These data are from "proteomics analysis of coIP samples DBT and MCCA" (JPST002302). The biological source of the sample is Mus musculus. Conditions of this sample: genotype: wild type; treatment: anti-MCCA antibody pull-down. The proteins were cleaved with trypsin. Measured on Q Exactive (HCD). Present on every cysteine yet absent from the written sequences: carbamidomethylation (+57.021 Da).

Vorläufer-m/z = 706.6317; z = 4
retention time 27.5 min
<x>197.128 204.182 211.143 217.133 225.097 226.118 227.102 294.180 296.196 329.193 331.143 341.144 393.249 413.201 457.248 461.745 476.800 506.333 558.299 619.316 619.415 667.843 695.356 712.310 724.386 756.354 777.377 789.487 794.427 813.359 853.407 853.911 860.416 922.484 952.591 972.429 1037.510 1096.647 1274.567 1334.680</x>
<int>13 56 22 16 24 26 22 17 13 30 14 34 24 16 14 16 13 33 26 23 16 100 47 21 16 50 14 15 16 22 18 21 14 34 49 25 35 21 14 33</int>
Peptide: LPPVVLSTPQGTGELPSIDGAVHTQPGR, probable
PTMs: none
Chemical formula: C124H203N35O40
Mass error: +1.8 ppm
Backbone bonds with an ion: 13 of 27
Precursor neutral mass: 2822.498 Da
Identified fragments: y3 +PGR 329.193, y4 +Q 457.248, y5 +T 558.299, y6 +H 695.356, y7 +V 794.427, y9 +GA 922.484, y9(2+) 461.745, y10 +D 1037.510, y12(2+) +SI 619.316, y13 +P 1334.680, y13(2+) 667.843, y14(2+) +L 724.386, b2 +LP 211.143, b5 +PVV 506.333, b6 +L 619.415, b8-H2O 789.487, int(PV) 197.128, int(PQ) 226.118, int(PPV) 294.180, int(PVV) 296.196, int(PPVV) 393.249, int(PSID) 413.201